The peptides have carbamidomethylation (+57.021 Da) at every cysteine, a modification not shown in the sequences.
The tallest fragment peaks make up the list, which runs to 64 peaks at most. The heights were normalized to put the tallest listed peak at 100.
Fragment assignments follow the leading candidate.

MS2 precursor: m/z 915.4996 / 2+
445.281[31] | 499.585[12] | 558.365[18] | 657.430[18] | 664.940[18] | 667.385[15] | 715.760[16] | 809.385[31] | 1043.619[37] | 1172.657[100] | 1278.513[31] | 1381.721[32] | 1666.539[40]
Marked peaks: 445.281 y5, 558.365 y6 +I, 657.430 y7 +V, 1043.619 y11, 1172.657 y12 +E
Interpretation: LADGSTIEADTVVIGIGAK (90%)
Modified residues: none | Error: +3.5 ppm | Explained intensity: 51% | Bonds covered: 5 of 18 | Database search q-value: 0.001 | Measured neutral mass: 1828.985 Da

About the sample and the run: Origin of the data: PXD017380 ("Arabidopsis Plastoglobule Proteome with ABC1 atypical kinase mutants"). The sample comes from Arabidopsis thaliana. Recorded for this sample: strain: Col-0; time: 2.5 weeks growth; medium: soil, 16 hour photoperiod. The protease here was trypsin. Instrument = Q Exactive.